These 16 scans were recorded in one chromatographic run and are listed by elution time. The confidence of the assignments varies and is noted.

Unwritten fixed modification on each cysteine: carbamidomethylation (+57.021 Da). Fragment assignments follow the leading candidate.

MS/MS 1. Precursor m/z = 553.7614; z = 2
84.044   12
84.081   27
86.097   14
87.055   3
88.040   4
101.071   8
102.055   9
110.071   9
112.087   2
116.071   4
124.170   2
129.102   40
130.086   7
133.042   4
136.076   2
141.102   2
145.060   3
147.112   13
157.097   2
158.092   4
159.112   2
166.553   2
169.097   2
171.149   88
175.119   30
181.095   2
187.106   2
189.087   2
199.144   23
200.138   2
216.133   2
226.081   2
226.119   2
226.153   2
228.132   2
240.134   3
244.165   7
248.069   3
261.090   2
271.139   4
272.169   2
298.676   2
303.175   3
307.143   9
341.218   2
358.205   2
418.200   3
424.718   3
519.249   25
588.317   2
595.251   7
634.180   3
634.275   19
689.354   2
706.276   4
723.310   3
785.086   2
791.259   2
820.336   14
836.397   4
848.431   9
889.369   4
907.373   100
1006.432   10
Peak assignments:
m/z 84.044: E-H2O immonium
m/z 88.040: D immonium
m/z 101.071: Q immonium
m/z 102.055: E immonium
m/z 112.087: R-NH3 immonium
m/z 145.060: internal SG
m/z 158.092: y1-NH3
m/z 159.112: internal VS-CO
m/z 169.097: internal VS-H2O
m/z 171.149: a2
m/z 175.119: y1
m/z 187.106: internal VS
m/z 199.144: b2
m/z 418.200: y3
m/z 519.249: y4
m/z 634.275: y5
m/z 820.336: y7
m/z 889.369: y8-H2O
m/z 907.373: y8
m/z 1006.432: y9
Proposed peptide: VVSGEDTQDR with an M+1 precursor [secure, 99%]
Modified residues: none; Calculated monoisotopic mass: 1104.5047 Da; Protein's organism: Mytilus edulis; Stretches of unproven order: G4-E5, Q8-D9

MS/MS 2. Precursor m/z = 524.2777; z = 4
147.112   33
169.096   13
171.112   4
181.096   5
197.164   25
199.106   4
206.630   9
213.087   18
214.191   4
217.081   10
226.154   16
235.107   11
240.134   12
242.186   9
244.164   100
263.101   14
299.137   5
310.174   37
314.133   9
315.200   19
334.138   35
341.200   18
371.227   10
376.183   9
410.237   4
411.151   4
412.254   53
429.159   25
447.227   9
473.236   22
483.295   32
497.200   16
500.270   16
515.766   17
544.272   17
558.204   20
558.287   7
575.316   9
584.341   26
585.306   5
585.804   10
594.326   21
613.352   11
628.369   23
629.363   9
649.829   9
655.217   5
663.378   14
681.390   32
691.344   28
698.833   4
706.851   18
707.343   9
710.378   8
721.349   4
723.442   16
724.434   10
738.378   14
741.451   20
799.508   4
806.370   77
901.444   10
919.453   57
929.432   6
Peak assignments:
m/z 147.112: y1
m/z 169.096: internal AP
m/z 171.112: internal PT-CO
m/z 181.096: internal PT-H2O
m/z 199.106: internal PT
m/z 206.630: y4 2+
m/z 213.087: internal PD
m/z 214.191: internal LK-CO
m/z 217.081: internal DT
m/z 226.154: y2-H2O
m/z 240.134: b2-H2O
m/z 242.186: internal LK
m/z 244.164: y2
m/z 314.133: internal PDT
m/z 315.200: y3
m/z 341.200: y7 2+
m/z 371.227: b6 2+
m/z 412.254: y4
m/z 429.159: internal PDTD
m/z 483.295: y5
m/z 500.270: b4
m/z 558.204: internal PDTDE
m/z 584.341: y6
m/z 585.306: b10 2+
m/z 585.804: b10 2+ isotope
m/z 628.369: b5
m/z 649.829: b11 2+
m/z 663.378: y7-H2O
m/z 681.390: y7
m/z 706.851: b12 2+
m/z 723.442: b6-H2O
m/z 724.434: b6-NH3
m/z 741.451: b6
Proposed peptide: KEELKIPDTDENPTAPAPK with an M+1 precursor [secure, 98%]
Modified residues: none; Calculated monoisotopic mass: 2092.0688 Da; Protein's organism: Mytilus edulis; Stretches of unproven order: K1-L4, P7-D10

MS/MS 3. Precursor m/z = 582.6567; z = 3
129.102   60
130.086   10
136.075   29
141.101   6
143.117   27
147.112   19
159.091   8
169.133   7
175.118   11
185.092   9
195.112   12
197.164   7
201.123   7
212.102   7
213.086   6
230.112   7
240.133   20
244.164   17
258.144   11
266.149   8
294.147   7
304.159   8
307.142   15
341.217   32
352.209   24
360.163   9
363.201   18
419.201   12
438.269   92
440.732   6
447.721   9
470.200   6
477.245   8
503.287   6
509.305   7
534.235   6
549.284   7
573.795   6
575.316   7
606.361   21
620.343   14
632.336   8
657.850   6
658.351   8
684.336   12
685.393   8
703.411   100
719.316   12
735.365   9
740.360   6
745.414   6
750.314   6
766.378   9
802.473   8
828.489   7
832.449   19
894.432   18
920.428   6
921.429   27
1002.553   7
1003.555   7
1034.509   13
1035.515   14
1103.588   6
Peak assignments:
m/z 129.102: y1-H2O
m/z 130.086: y1-NH3
m/z 147.112: y1
m/z 240.133: b3-H2O
m/z 244.164: y2
m/z 258.144: b3
m/z 266.149: internal PPA
m/z 341.217: y3
m/z 352.209: y7 2+
m/z 363.201: internal PPAP
m/z 438.269: y4
m/z 509.305: y5
m/z 606.361: y6
m/z 703.411: y7
m/z 740.360: b8-NH3
m/z 802.473: y8
Proposed peptide: GSIVTQNGSVVPPAPPPK with an M+1 precursor [favoured, 75%] / GSIVTQN[+0.9840]GSVVPPAPPPK [outside chance, 20%]
The 1 Da shift has two readings: isotope or deamidation.
Protein's organism: Mytilus edulis

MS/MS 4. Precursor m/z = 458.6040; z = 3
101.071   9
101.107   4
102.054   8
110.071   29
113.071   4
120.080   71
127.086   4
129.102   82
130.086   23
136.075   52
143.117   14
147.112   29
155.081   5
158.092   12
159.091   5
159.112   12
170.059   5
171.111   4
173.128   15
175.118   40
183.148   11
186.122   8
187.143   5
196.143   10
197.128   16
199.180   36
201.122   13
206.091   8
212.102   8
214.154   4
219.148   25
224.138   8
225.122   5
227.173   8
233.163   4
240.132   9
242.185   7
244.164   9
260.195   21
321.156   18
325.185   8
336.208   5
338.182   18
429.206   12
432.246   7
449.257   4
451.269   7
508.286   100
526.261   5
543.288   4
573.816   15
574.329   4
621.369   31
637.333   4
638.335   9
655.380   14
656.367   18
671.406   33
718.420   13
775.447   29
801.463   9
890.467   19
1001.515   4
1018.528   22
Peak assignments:
m/z 101.071: Q immonium
m/z 101.107: K immonium
m/z 127.086: internal GP-CO
m/z 136.075: Y immonium
m/z 143.117: internal LG-CO
m/z 155.081: internal GP
m/z 158.092: y1-NH3
m/z 171.111: internal LG
m/z 175.118: y1
m/z 199.180: a2
m/z 227.173: b2
m/z 233.163: b4-H2O 2+
m/z 242.185: internal IK
m/z 321.156: y2-NH3
m/z 325.185: internal GPLG
m/z 338.182: y2
m/z 429.206: internal KQDG
m/z 451.269: y3
m/z 508.286: y4
m/z 573.816: y10 2+
m/z 621.369: y5
m/z 655.380: b6
m/z 718.420: y6
m/z 775.447: y7
m/z 890.467: y8
m/z 1001.515: y9-NH3
m/z 1018.528: y9
Proposed peptide: IIKQDGPLGLYR with an M+1 precursor [secure, 99%]
Modified residues: none; Calculated monoisotopic mass: 1371.7874 Da; Protein's organism: Mytilus edulis; Stretches of unproven order: none

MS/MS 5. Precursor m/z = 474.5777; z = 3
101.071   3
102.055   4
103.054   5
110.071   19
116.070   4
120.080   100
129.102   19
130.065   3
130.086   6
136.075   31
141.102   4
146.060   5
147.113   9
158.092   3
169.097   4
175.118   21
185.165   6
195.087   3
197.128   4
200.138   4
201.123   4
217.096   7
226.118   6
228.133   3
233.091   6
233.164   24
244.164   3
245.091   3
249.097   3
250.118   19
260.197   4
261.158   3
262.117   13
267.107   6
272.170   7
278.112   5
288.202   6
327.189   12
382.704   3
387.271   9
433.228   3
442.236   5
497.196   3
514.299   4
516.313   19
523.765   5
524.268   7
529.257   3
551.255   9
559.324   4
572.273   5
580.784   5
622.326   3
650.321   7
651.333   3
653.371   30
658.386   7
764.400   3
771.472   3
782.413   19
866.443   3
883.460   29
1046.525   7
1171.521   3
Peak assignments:
m/z 102.055: E immonium
m/z 110.071: H immonium
m/z 120.080: F immonium
m/z 136.075: Y immonium
m/z 158.092: y1-NH3
m/z 175.118: y1
m/z 233.164: a2
m/z 249.097: internal EH-H2O
m/z 250.118: internal NY-CO
m/z 261.158: b2
m/z 262.117: internal FN
m/z 267.107: internal EH
m/z 278.112: internal NY
m/z 288.202: y2
m/z 327.189: y5 2+
m/z 382.704: y6-H2O 2+
m/z 387.271: y3
m/z 433.228: y7-H2O 2+
m/z 442.236: y7 2+
m/z 497.196: internal TEHE
m/z 516.313: y4
m/z 523.765: y8 2+
m/z 524.268: y8 2+ isotope
m/z 572.273: y9-NH3 2+
m/z 580.784: y9 2+
m/z 653.371: y5
m/z 764.400: y6-H2O
m/z 782.413: y6
m/z 883.460: y7
m/z 1046.525: y8
Proposed peptide: LFNYTEHEVLR with an M+1 precursor [secure, 99%]
Modified residues: none; Calculated monoisotopic mass: 1419.7147 Da; Protein's organism: Mytilus edulis; Stretches of unproven order: L1-F2

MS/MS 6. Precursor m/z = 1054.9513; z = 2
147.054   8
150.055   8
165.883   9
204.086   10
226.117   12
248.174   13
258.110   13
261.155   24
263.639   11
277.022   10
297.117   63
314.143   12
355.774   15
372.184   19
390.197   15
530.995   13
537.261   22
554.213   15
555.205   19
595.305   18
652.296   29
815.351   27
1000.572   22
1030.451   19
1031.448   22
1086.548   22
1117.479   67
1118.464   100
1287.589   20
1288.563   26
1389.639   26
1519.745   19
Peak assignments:
m/z 258.110: internal QE
m/z 261.155: y2
m/z 297.117: b3-NH3
m/z 314.143: b3
m/z 372.184: y3-H2O
m/z 390.197: y3
m/z 537.261: y4
m/z 554.213: b5-H2O
m/z 555.205: b5-NH3
m/z 652.296: y5
m/z 815.351: y6
m/z 1030.451: y8
m/z 1031.448: y8 isotope
m/z 1117.479: y9
m/z 1287.589: y11
Proposed peptide: QGQEEM[+15.9949]TGISSQYDFENK with an M+2 precursor [secure, 99%]
Modified residues: oxidation on M6; Calculated monoisotopic mass: 2105.8848 Da; Protein's organism: Mytilus edulis; Stretches of unproven order: Q1-Q3, E4-T7, G8-I9, S11-Q12, N17-K18

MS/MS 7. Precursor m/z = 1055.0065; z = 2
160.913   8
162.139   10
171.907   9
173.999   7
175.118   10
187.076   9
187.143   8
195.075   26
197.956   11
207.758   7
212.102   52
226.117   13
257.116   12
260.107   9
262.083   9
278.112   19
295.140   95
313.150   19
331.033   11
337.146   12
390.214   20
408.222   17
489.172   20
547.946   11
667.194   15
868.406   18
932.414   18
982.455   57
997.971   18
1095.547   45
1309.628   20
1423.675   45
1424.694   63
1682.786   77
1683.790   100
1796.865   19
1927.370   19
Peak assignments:
m/z 195.075: b2-NH3
m/z 212.102: b2
m/z 260.107: internal CV
m/z 278.112: internal YN
m/z 295.140: b3-H2O
m/z 313.150: b3
m/z 408.222: b4-H2O
m/z 489.172: internal CVND
m/z 868.406: y7
m/z 982.455: y8
m/z 1095.547: y9
m/z 1309.628: y11
m/z 1423.675: y12
m/z 1682.786: y14
m/z 1683.790: y14 isotope
Proposed peptide: NPTICVNDVINSYNNDKK with an M+1 precursor [probable, 90%]
Modified residues: only the fixed ones; Calculated monoisotopic mass: 2107.0004 Da; Protein's organism: Mytilus edulis; Stretches of unproven order: N1-P2, C5-V6, D8-V9, S12-K18

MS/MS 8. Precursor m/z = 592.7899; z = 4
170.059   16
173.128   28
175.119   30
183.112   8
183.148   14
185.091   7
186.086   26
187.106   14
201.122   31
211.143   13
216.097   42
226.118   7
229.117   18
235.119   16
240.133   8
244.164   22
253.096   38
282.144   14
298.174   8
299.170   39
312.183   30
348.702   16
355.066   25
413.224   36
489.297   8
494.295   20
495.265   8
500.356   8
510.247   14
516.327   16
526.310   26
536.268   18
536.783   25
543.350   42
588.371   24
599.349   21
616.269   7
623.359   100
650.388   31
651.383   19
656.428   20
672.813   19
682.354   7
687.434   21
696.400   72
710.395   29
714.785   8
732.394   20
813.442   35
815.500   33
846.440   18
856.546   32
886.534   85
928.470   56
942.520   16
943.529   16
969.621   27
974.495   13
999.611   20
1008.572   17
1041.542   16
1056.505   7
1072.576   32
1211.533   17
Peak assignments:
m/z 175.119: y1
m/z 312.183: y2
m/z 413.224: y3
m/z 526.310: y4
m/z 623.359: y5
m/z 710.395: y6
Proposed peptide: WM[+15.9949]SLEELHANTTDISPITHR with an M+1 precursor [favoured, 75%] / WM[+15.9949]SLEELHAN[+0.9840]TTDISPITHR [outside chance, 10%]
The 1 Da shift has two readings: isotope or deamidation.
Protein's organism: Mytilus edulis

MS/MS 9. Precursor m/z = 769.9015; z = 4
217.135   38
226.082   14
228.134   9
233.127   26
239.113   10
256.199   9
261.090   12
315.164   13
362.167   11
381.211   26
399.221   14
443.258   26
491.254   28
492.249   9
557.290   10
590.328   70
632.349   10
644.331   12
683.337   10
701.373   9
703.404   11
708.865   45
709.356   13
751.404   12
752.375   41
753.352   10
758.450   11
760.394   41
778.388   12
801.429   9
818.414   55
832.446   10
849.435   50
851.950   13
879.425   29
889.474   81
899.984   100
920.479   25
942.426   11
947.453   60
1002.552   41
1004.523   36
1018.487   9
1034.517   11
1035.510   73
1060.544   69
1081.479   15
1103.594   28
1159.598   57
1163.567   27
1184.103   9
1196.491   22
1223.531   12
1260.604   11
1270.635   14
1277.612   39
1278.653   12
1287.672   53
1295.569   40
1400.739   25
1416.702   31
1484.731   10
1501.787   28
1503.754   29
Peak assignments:
m/z 228.134: internal QV
m/z 315.164: internal SQV
m/z 362.167: y3-NH3
m/z 399.221: internal PTVT
m/z 443.258: b4
m/z 590.328: b5
m/z 632.349: y5
m/z 644.331: y11 2+
m/z 751.404: y13 2+
m/z 760.394: b7-H2O
m/z 818.414: y7
m/z 849.435: b8
m/z 899.984: y16 2+
m/z 920.479: b9
m/z 947.453: y8
m/z 1018.487: b10-NH3
m/z 1035.510: b10
m/z 1060.544: y9
m/z 1159.598: y10
m/z 1260.604: b12-NH3
m/z 1270.635: y11-NH3
m/z 1277.612: b12
m/z 1287.672: y11
m/z 1400.739: y12
m/z 1501.787: y13
Proposed peptide: KSQVFSTAADNQPTVTIQVLEGERPMTK with an M+1 precursor [secure, 98%]
Modified residues: none; Calculated monoisotopic mass: 3074.5706 Da; Protein's organism: Mytilus edulis; Stretches of unproven order: K1-V4, S6-A8, N11-Q12, P13-V15, G22-E23, R24-K28

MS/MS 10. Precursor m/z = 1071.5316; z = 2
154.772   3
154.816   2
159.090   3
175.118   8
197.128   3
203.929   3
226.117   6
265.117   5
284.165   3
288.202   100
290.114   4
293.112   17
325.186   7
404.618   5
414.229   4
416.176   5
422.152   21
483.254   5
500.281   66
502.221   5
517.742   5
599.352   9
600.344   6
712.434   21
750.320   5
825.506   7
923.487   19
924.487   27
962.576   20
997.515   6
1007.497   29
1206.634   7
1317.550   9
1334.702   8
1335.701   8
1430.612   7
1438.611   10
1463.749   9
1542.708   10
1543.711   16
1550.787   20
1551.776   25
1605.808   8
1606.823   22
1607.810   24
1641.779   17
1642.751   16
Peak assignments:
m/z 175.118: y1
m/z 197.128: internal VP
m/z 288.202: y2
m/z 290.114: b3
m/z 483.254: y4-NH3
m/z 500.281: y4
m/z 599.352: y5
m/z 712.434: y6
m/z 825.506: y7
m/z 962.576: y8
m/z 1206.634: y10
m/z 1334.702: y11
m/z 1335.701: y11 isotope
m/z 1463.749: y12
m/z 1542.708: b14
m/z 1543.711: b14 isotope
m/z 1550.787: y13
m/z 1641.779: b15
Proposed peptide: GMTSTLSEQEDHILVPDLR with an M+1 precursor [secure, 99%]
Modified residues: none; Calculated monoisotopic mass: 2140.0470 Da; Protein's organism: Mytilus edulis; Stretches of unproven order: G1-T3, S4-L6, E10-D11, P16-D17

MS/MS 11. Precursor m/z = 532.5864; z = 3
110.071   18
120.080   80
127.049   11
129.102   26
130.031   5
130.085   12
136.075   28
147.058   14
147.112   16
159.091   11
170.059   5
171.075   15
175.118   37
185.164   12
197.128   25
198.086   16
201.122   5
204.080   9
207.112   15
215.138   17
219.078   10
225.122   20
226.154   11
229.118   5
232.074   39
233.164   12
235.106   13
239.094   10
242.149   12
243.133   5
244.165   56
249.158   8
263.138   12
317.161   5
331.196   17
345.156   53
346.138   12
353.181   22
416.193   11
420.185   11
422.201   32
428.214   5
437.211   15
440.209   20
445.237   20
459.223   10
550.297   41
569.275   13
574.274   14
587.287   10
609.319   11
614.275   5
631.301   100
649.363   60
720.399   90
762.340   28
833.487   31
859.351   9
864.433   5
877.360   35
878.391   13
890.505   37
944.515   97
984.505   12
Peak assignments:
m/z 120.080: F immonium
m/z 129.102: y1-H2O
m/z 130.085: y1-NH3
m/z 147.112: y1
m/z 215.138: a2
m/z 225.122: b2-H2O
m/z 226.154: y2-H2O
m/z 243.133: b2
m/z 244.165: y2
m/z 331.196: y3
m/z 353.181: b3-H2O
m/z 428.214: y4-NH3
m/z 440.209: b4-H2O
m/z 445.237: y4
m/z 574.274: y5
m/z 614.275: y6-NH3
m/z 631.301: y6
m/z 762.340: y7
m/z 859.351: y8-H2O
m/z 877.360: y8
Proposed peptide: ELQSFIDMGENSPK with an M+1 precursor [secure, 99%]
Modified residues: none; Calculated monoisotopic mass: 1593.7345 Da; Protein's organism: Mytilus edulis; Stretches of unproven order: E1-L2, Q3-I6

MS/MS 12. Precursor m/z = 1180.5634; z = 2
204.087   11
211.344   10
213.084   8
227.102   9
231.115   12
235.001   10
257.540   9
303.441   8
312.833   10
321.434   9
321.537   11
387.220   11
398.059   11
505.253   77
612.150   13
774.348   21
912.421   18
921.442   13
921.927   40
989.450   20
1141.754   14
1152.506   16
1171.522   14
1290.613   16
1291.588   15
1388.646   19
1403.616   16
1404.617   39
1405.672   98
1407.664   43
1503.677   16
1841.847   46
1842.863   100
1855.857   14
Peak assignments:
m/z 231.115: b2
m/z 505.253: y4
m/z 774.348: y7
m/z 912.421: y16-H2O 2+
m/z 921.442: y16 2+
m/z 989.450: y9
m/z 1152.506: y10
m/z 1403.616: y12
m/z 1404.617: y12 isotope
m/z 1841.847: y16
m/z 1842.863: y16 isotope
Proposed peptide: VMSSLPELVNHYSQGPDGLCR with an M+1 precursor [probable, 90%]
Modified residues: only the fixed ones; Calculated monoisotopic mass: 2358.1097 Da; Protein's organism: Mytilus edulis; Stretches of unproven order: V1-M2, S3-L5, P6-V9, N10-H11, S13-Q14, G15-D17, G18-R21

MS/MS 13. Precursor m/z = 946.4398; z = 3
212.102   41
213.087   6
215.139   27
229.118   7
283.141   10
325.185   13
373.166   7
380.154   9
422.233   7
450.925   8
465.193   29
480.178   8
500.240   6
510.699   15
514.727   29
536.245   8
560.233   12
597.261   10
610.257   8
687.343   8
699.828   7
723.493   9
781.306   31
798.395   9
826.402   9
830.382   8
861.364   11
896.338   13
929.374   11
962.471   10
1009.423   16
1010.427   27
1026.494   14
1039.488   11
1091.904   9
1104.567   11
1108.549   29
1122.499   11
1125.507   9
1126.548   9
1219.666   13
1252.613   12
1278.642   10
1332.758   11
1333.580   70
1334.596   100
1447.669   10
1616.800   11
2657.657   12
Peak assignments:
m/z 325.185: internal LPN
m/z 610.257: y10-NH3 2+
m/z 781.306: y6
m/z 896.338: y7
m/z 1009.423: y8
m/z 1010.427: y8 isotope
m/z 1108.549: y19 2+
m/z 1122.499: y9
m/z 1333.580: y11
m/z 1616.800: y14
Proposed peptide: NCQESQLCVVAVLPNILDCQSACR with an M+3 precursor [favoured, 70%] / NCQESQLCVVAVLPN[+0.9840]ILDCQSACR with an M+2 precursor [outside chance, 15%]
The 1 Da shift has two readings: isotope or deamidation.
Protein's organism: Mytilus edulis

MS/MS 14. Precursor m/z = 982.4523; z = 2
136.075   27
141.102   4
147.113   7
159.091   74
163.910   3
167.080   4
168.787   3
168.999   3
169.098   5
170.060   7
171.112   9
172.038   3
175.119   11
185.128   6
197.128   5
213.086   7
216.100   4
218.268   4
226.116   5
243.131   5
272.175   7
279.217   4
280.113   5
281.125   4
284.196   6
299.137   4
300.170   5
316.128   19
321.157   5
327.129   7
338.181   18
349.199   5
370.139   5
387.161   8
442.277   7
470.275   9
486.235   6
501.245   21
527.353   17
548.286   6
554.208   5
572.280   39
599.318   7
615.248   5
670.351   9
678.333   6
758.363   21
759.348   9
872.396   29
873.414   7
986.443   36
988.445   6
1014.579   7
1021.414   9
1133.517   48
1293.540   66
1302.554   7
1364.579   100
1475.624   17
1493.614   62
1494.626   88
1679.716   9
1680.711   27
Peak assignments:
m/z 136.075: Y immonium
m/z 159.091: W immonium
m/z 171.112: b2
m/z 175.119: y1
m/z 272.175: internal LW-CO
m/z 284.196: b3
m/z 300.170: internal LW
m/z 316.128: internal WE
m/z 321.157: y2-NH3
m/z 338.181: y2
m/z 442.277: a4
m/z 470.275: b4
m/z 486.235: internal GLWE
m/z 501.245: y3
m/z 572.280: y4
m/z 599.318: b5
m/z 670.351: b6
m/z 758.363: y5
m/z 872.396: y6
m/z 986.443: y7
m/z 1133.517: y8
m/z 1293.540: y9
m/z 1364.579: y10
m/z 1475.624: y11-H2O
m/z 1493.614: y11
m/z 1494.626: y11 isotope
m/z 1679.716: y12
m/z 1680.711: y12 isotope
Proposed peptide: LGLWEACFNNWAYYR with an M+1 precursor [secure, 99%]
Modified residues: only the fixed ones; Calculated monoisotopic mass: 1961.8883 Da; Stretches of unproven order: L1-G2

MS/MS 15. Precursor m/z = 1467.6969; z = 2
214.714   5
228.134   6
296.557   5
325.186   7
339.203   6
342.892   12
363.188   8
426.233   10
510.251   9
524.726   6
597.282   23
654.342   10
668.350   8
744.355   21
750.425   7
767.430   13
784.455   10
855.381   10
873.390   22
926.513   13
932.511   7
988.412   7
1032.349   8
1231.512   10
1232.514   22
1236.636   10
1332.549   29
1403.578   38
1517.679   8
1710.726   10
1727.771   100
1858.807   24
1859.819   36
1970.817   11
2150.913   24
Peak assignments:
m/z 228.134: internal LN
m/z 325.186: internal PNI
m/z 363.188: y3
m/z 426.233: b5-H2O
m/z 510.251: y4
m/z 597.282: y5
m/z 654.342: b7-NH3
m/z 744.355: y6
m/z 767.430: b8-NH3
m/z 784.455: b8
m/z 855.381: y7-H2O
m/z 873.390: y7
m/z 988.412: y8
m/z 1231.512: y10
m/z 1232.514: y10 isotope
m/z 1332.549: y11
m/z 1403.578: y12
m/z 1710.726: y15-NH3
m/z 1727.771: y15
m/z 1858.807: y16
m/z 1859.819: y16 isotope
Proposed peptide: GVSSLLNLYQMPNIATNEDEFSFSEK with an M+1 precursor [favoured, 65%] / GVSSLLNLYQ[+0.9840]MPNIATNEDEFSFSEK [outside chance, 25%]
The 1 Da shift has two readings: isotope or deamidation.
Protein's organism: Mytilus edulis

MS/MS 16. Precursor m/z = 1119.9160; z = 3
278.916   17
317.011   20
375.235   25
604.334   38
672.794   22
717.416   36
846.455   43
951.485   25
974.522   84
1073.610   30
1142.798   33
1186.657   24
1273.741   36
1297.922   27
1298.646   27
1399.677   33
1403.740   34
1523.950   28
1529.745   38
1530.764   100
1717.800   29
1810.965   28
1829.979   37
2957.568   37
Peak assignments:
m/z 375.235: y3
m/z 604.334: y5
m/z 717.416: y6
m/z 846.455: y7
m/z 974.522: y8
m/z 1073.610: y9
m/z 1186.657: y10
m/z 1399.677: b13-NH3
m/z 1529.745: b14
m/z 1810.965: y16-H2O
Proposed peptide: N[+0.9840]GFPLDHFITTTALPELSESLVQELTQSIR [probable, 85%]
Modified residues: deamidation on N1; Calculated monoisotopic mass: 3356.7140 Da; Stretches of unproven order: N1-L14, P15-S20, T26-Q27, S28-R30

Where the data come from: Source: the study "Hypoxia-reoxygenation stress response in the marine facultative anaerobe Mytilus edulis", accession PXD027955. Taxon: Mytilus edulis. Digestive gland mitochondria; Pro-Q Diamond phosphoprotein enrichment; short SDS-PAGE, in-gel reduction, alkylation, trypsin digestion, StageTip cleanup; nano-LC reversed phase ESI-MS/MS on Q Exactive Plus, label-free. Experimental condition: material: digestive gland mitochondria; extract: phosphoprotein enrichment; treatment: hypoxia-reoxygenation (10 min anoxia, 15 min reoxygenation). The proteins had been digested by trypsin.